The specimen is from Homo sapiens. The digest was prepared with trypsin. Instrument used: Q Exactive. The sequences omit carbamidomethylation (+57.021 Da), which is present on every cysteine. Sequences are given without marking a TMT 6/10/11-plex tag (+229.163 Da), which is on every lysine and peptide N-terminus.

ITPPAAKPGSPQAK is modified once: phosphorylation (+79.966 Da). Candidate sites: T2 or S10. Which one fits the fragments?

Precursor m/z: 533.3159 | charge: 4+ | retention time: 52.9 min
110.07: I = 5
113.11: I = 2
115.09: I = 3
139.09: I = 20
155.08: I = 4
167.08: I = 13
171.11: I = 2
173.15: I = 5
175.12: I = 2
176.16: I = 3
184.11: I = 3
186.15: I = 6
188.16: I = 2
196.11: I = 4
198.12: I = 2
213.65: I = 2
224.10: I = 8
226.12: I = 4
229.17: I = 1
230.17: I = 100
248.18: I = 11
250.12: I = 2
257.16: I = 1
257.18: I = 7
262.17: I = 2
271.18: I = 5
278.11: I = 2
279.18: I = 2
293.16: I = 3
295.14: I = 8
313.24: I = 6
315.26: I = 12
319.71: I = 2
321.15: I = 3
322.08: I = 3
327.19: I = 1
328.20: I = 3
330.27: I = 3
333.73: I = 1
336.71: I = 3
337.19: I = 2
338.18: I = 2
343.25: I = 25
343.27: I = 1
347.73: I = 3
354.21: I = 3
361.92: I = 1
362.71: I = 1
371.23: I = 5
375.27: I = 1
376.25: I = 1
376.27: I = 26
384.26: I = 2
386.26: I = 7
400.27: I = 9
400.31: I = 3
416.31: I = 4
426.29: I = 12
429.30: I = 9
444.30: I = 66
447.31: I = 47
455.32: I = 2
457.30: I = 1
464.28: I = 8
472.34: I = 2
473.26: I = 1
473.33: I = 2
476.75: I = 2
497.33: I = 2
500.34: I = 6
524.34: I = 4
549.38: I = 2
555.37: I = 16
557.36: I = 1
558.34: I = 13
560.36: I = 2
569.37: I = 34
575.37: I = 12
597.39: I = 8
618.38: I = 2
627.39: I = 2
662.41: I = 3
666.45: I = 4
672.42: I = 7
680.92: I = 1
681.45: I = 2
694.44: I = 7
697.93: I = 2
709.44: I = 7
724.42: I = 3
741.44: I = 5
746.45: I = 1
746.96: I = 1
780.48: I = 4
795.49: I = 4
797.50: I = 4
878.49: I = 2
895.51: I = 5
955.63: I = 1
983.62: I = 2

Modification at S10 explains b2 at 444.30, b7²⁺ at 569.37 and b5 at 709.44; modification at T2 does not. With the modification at S10, the peptide reads ITPPAAKPGS[+79.9663]PQAK.

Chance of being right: 90%
Fragment ions: 155.08 internal PG | 198.12 internal PQ-CO | 226.12 internal PQ | 230.17 cleaved tag | 315.26 a1 | 322.08 internal PGS[+79.9663] | 328.20 y4-NH3²⁺ | 336.71 y4²⁺ | 337.19 internal PPAA | 343.25 b1 | 371.23 y5-H3PO4²⁺ | 376.27 y1 | 416.31 a2 | 426.29 b2-H2O | 429.30 y2-H2O | 444.30 b2 | 447.31 y2 | 455.32 internal KP | 500.34 internal AAK | 557.36 y3-H2O | 558.34 y3-NH3 | 560.36 b7-H2O²⁺ | 569.37 b7²⁺ | 575.37 y3 | 597.39 internal PAAK | 662.41 y9-H3PO4²⁺ | 672.42 y4 | 680.92 b10-H3PO4²⁺ | 681.45 a5 | 694.44 internal PPAAK | 697.93 y10-H3PO4²⁺ | 709.44 b5 | 741.44 y5-H3PO4 | 746.45 y11-H3PO4²⁺ | 746.96 y11-H3PO4²⁺+i | 780.48 b6 | 895.51 y7-H3PO4